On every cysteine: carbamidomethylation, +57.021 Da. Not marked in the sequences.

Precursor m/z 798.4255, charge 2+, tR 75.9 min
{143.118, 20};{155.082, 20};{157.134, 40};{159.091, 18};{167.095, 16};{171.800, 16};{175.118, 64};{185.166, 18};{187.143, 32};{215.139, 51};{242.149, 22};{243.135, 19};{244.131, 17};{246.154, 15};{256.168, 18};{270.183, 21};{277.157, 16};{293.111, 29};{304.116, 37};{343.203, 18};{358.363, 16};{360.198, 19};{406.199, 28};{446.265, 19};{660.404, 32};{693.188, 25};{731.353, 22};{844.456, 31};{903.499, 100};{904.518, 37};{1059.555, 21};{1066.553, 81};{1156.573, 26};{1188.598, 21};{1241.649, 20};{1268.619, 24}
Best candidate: LTSDLYGWLTTVAR [high, 99%]
Molecular formula: C73H114N18O22
Monoisotopic mass: 1594.8355 Da
Precursor mass error: +0.6 ppm
Intensity explained: 40%
Bond coverage: 7 of 13
Precursor neutral mass: 1594.836 Da
Stretches of unproven order: L1-T2, S3-L5, G7-W8, L9-T10, T11-V12
Assigned peaks: {"159.091": "imm W", "175.118": "y1+", "187.143": "a2+", "215.139": "b2+", "246.154": "y2+", "446.265": "y4+", "660.404": "y6+", "903.499": "y8+", "1066.553": "y9+"}

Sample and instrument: The sample was prepared from Mycobacterium tuberculosis. Digestion of the proteins employed trypsin. Instrument: Q Exactive.